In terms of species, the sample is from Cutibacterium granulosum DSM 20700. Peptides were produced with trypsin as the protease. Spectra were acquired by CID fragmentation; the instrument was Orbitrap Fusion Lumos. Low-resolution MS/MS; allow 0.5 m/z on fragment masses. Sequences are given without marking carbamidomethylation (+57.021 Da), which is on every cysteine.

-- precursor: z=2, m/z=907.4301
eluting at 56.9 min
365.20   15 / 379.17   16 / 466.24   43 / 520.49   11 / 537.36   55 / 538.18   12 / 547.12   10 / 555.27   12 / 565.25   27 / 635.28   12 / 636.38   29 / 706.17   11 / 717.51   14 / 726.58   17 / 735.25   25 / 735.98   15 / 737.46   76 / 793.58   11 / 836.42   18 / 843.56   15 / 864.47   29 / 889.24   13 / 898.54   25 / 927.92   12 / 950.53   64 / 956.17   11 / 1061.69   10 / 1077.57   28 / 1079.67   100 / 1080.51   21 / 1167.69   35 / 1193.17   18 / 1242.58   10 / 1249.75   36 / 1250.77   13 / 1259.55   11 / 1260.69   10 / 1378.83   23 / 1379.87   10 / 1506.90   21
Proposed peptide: FCGAEGIENVTVASGFR
Confidence in the match: 0.99
Elemental formula: C78H120N22O26S; Calculated mass: 1812.8465 Da; Bond coverage: 11 of 16; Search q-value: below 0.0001; Taxon: Cutibacterium granulosum; Measured neutral mass: 1812.846 Da; Order not fixed by the main ion series: F1-C2, G6-I7, N9-V10, G15-R17
Interpreted peaks: 365.20 [b3] | 379.17 [y3] | 466.24 [y4] | 537.36 [y5] | 538.18 [y5 M+1] | 547.12 [b5-H2O] | 565.25 [b5] | 636.38 [y6] | 717.51 [b7-H2O] | 735.25 [b7] | 737.46 [y7] | 836.42 [y8 or a8] | 864.47 [b8] | 898.54 [prec-H2O²⁺] | 950.53 [y9] | 1061.69 [y10-H2O] | 1077.57 [b10] | 1079.67 [y10] | 1080.51 [y10 M+1] | 1249.75 [y12] | 1250.77 [y12 M+1] | 1259.55 [b12-H2O] | 1260.69 [b12-H2O M+1] | 1378.83 [y13] | 1379.87 [y13 M+1] | 1506.90 [y15]